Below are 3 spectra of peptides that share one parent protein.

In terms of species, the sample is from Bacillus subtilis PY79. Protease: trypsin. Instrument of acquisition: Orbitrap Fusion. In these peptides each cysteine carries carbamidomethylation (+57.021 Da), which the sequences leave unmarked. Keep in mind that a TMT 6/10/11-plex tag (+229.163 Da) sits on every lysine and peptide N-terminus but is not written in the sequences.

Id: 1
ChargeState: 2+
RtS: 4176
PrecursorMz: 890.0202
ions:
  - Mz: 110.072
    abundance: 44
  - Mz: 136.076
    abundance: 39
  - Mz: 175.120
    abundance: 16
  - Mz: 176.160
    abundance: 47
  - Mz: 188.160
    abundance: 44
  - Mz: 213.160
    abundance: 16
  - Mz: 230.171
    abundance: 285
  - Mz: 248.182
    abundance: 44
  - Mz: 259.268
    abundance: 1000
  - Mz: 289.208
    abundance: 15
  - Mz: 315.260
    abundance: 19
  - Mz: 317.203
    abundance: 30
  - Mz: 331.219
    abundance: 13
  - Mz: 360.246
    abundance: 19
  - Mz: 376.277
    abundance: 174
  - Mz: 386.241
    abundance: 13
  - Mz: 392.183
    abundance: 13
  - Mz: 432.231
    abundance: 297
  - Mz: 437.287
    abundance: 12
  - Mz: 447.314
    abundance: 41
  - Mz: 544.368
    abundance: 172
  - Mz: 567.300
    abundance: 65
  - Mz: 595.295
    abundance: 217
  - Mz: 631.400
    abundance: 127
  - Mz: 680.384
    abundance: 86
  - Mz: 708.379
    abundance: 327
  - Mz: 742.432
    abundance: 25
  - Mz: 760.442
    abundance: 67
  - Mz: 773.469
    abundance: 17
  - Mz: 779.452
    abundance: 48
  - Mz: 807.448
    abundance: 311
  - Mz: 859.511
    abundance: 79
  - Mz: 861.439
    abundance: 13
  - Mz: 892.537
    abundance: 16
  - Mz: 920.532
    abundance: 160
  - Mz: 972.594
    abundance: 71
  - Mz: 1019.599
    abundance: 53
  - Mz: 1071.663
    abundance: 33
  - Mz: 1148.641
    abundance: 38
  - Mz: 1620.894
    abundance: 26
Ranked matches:
1. SDYLVIVESPAK [secure]
Fragment annotation:
708.379: b4
807.448: b5
432.231: b2
230.171: tag ion
595.295: b3
376.277: y1
544.368: y3
920.532: b6
631.400: y4
680.384: a4
859.511: y6
972.594: y7
760.442: y5
567.300: a3
1019.599: b7
779.452: a5
447.314: y2
136.076: immonium Y
1148.641: b8
1071.663: y8
317.203: b1
742.432: y5-H2O
213.160: LV internal
892.537: a6
289.208: a1
392.183: DYL internal

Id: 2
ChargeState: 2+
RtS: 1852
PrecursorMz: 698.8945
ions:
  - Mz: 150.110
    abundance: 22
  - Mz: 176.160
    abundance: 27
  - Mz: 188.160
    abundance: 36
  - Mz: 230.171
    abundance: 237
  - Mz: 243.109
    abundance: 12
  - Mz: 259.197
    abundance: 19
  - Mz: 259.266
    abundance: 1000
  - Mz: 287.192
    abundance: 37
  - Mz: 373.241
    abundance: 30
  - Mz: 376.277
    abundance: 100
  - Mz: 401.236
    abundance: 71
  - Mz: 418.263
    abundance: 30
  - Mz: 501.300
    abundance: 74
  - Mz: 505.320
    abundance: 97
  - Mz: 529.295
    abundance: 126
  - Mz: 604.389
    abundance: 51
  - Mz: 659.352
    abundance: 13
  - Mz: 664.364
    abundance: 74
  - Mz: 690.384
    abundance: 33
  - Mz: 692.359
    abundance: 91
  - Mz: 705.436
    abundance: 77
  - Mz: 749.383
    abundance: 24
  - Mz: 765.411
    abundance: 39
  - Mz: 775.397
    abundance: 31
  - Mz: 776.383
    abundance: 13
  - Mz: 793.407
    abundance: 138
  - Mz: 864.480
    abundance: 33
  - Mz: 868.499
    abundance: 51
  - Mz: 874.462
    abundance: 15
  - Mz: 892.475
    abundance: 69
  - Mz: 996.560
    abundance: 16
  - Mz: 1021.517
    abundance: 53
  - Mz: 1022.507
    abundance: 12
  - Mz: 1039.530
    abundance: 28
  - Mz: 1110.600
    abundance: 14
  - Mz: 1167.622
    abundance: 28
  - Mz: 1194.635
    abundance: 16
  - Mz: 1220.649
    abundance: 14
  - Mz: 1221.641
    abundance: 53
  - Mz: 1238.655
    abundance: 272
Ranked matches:
1. GNQYTVEK [secure]
Fragment annotation:
230.171: tag ion
793.407: b5
529.295: b3
376.277: y1
505.320: y2
692.359: b4
705.436: y4
664.364: a4
501.300: a3
401.236: b2
892.475: b6
1021.517: b7
604.389: y3
868.499: y5
765.411: a5
287.192: b1
864.480: a6
690.384: precursor-NH3 2+
775.397: b5-H2O
373.241: a2
259.197: a1
996.560: y6
874.462: b6-H2O
1110.600: y7
776.383: b5-NH3

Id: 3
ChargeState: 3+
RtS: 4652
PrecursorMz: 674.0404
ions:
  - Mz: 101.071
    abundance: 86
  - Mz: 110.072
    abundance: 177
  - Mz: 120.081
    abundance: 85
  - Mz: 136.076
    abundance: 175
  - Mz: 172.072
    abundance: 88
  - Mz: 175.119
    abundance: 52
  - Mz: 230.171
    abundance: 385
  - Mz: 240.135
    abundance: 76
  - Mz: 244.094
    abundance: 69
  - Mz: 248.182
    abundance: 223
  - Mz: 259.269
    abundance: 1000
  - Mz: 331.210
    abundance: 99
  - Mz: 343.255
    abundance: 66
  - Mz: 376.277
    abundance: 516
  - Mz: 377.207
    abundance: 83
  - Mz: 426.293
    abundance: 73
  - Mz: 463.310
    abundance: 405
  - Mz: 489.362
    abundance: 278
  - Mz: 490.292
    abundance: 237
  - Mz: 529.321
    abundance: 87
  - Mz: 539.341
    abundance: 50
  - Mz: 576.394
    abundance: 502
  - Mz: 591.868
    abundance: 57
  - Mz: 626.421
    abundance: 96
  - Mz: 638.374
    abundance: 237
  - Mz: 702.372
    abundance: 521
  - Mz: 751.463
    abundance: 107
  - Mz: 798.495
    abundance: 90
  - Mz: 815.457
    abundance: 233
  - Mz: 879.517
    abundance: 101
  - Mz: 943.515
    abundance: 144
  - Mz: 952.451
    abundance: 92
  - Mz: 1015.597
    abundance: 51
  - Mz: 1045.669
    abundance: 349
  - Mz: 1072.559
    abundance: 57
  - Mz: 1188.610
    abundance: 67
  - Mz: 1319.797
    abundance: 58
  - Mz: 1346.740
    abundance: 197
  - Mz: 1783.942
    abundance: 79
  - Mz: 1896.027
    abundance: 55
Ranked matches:
1. M(ox)LPDLQEGDTVLSK [secure]
Fragment annotation:
702.372: b4
376.277: y1
576.394: y3
463.310: y2
230.171: tag ion
490.292: b2
638.374: b4-CH4SO
815.457: b5
943.515: b6
751.463: b5-CH4SO
879.517: b6-CH4SO
101.071: immonium Q
377.207: b1
426.293: b2-CH4SO
1072.559: b7

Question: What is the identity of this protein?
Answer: DNA topoisomerase 1 (topA, P39814).

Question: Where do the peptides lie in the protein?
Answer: SDYLVIVESPAK (2-13), GNQYTVEK (233-240), MLPDLQEGDTVLSK (432-445).

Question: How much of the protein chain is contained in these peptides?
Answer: Coverage by residue: 34 of 691 (5%).